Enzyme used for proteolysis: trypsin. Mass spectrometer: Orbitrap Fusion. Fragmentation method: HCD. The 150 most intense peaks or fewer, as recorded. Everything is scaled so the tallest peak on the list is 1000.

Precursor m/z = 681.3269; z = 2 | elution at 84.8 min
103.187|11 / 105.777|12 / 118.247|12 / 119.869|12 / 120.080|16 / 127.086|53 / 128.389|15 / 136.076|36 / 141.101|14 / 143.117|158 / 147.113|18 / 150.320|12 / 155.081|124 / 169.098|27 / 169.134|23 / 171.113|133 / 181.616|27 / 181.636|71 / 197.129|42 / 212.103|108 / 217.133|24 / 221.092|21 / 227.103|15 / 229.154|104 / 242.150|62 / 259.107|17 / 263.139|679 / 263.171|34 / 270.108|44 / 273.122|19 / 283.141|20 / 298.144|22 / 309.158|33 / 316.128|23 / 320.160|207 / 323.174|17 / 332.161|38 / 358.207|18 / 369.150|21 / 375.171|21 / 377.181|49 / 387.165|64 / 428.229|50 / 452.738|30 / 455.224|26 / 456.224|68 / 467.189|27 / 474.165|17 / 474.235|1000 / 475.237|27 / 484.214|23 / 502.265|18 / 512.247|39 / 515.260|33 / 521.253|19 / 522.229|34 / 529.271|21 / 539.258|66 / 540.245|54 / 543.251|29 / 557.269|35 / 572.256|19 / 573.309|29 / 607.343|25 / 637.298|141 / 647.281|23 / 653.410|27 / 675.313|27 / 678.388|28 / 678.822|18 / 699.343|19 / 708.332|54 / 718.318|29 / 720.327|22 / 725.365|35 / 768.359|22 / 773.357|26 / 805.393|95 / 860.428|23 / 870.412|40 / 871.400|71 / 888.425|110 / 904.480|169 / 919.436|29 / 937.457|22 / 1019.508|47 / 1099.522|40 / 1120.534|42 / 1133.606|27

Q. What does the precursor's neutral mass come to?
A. Applying (m/z − 1.00728) × 2 yields 1360.639 Da.

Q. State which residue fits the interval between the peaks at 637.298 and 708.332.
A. It works out to 71.034, which fits alanine (A) (residue mass 71.037).

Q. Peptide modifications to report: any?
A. No.

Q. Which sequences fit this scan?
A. GLAGSGNPAYPGGPF, 0.99

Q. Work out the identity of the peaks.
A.
* 474.24 = y5
* 263.14 = y2
* 320.16 = y3
* 143.12 = a2
* 637.30 = y6
* 171.11 = b2
* 155.08 = PG internal
* 888.43 = b10
* 212.10 = NP internal
* 805.39 = y8
* 871.40 = b10-NH3
* 539.26 = b7-H2O
* 242.15 = b3
* 540.25 = b7-NH3
* 708.33 = y7
* 127.09 = PG-CO internal
* 377.18 = y4
* 1099.52 = b13
* 870.41 = b10-H2O
* 332.16 = PAY internal
* 136.08 = imm Y
* 725.37 = b9
* 557.27 = b7
* 309.16 = PGGP internal
* 919.44 = y9
* 475.24 = y5 M+1
* 169.10 = PA internal
* 860.43 = a10
* 316.13 = GSGN internal
* 529.27 = a7
* 283.14 = NPA internal
* 273.12 = AGSG internal
* 120.08 = imm F
* 141.10 = PA-CO internal

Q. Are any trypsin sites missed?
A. No missed cleavages.

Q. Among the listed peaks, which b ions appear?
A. b2, b3, b7, b9, b10 and b13.

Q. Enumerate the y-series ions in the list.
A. y2, y3, y4, y5, y6, y7, y8 and y9.